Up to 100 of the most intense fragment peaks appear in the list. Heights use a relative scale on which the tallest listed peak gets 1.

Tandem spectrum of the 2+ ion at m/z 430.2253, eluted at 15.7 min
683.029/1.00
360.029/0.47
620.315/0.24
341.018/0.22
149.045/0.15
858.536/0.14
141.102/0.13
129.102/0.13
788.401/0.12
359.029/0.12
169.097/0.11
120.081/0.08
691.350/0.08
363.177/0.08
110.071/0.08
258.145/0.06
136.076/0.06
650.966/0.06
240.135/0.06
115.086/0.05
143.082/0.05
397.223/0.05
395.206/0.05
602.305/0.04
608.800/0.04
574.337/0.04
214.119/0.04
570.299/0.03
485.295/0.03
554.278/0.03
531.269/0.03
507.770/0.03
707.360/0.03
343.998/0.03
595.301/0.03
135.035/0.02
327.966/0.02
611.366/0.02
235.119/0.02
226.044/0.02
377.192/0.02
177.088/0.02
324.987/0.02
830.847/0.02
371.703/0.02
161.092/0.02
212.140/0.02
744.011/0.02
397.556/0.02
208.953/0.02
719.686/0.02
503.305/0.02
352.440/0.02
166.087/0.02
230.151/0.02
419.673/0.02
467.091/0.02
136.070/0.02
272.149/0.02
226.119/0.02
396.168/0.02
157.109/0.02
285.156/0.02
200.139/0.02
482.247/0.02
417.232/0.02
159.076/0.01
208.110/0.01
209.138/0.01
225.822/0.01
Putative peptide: APAPQHPAA
Est. probability: 99%
PTMs: none | Chemical formula: C38H58N12O11 | Monoisotopic mass: 858.4348 Da | Precursor error: +1.4 ppm | Explained intensity: 26% | Bond coverage: 6 of 8 | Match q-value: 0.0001 | Protein match: Dual specificity tyrosine-phosphorylation-regulated kinase 1B (DYRK1B, Q9Y463) | Species: Homo sapiens | Neutral mass: 858.436 Da | Residues whose order the peaks leave open: P4-Q5
Peak assignments: [(110.071, "immonium H"), (141.102, "a2"), (143.082, "y2-H2O"), (161.092, "y2"), (169.097, "b2"), (212.140, "a3"), (240.135, "b3"), (258.145, "y3"), (363.177, "internal PQH"), (377.192, "b8-NH3^2"), (395.206, "y4"), (531.269, "internal PAPQH"), (602.305, "b6"), (620.315, "y6"), (691.350, "y7"), (788.401, "y8")]

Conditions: Sampled organism(s): Homo sapiens. Recorded for this sample: material: primary tumor tissue (colon); clinical group: colorectal adenocarcinoma; extract: HLA class I peptides (W6/32 immunoprecipitation). The peptides were analyzed without enzymatic digestion. Spectrometer: Orbitrap Ascend.